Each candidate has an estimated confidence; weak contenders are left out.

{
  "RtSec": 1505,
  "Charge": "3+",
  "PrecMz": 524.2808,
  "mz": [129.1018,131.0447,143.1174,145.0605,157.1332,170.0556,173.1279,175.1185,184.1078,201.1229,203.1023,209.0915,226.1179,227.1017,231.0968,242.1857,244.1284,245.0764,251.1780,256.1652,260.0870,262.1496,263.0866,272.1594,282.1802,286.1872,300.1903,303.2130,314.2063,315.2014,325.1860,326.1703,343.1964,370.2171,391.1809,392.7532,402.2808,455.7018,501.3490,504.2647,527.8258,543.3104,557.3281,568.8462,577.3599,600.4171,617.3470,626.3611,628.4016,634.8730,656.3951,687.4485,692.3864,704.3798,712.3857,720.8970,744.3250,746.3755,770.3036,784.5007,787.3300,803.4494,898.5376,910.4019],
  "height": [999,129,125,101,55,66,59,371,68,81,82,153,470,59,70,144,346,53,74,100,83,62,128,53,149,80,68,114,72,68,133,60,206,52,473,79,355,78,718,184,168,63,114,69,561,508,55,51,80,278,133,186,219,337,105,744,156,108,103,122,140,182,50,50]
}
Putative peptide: (carb)-SGDDVRNPSVVVKR, probability 99%
PTMs: carbamylation on the N-terminus | Elemental formula: C64H111N23O23 | Monoisotopic mass: 1569.8223 Da | Mass error: -1.1 ppm | Intensity explained: 47% | Cleavages seen: 13 of 13 | From protein: Collagen alpha-3(VI) chain (COL6A3, P12111) | Species: Homo sapiens | Neutral mass: 1569.821 Da
Assigned peaks: b1 = 131.04 | b2-18 = 170.06 | y1 = 175.12 | y4^2 = 251.18 | y2-17 = 286.19 | y2 = 303.21 | internal-VRN = 370.22 | y7^2 = 392.75 | y3 = 402.28 | y4 = 501.35 | y9^2 = 527.83 | y10-17^2 = 568.85 | y10^2 = 577.36 | y5 = 600.42 | y11-17^2 = 626.36 | y11^2 = 634.87 | y6 = 687.45 | y12^2 = 692.39 | y13-17^2 = 712.39 | y13^2 = 720.90 | b7-17 = 770.30 | y7 = 784.50 | b7 = 787.33 | y8 = 898.54

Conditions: The sample under study is from Homo sapiens. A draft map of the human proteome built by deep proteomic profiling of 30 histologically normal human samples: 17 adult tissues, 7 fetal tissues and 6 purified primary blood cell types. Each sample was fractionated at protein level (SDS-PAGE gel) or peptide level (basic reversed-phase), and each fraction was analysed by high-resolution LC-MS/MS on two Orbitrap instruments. Digestion protease: trypsin. Fragmentation technique: HCD.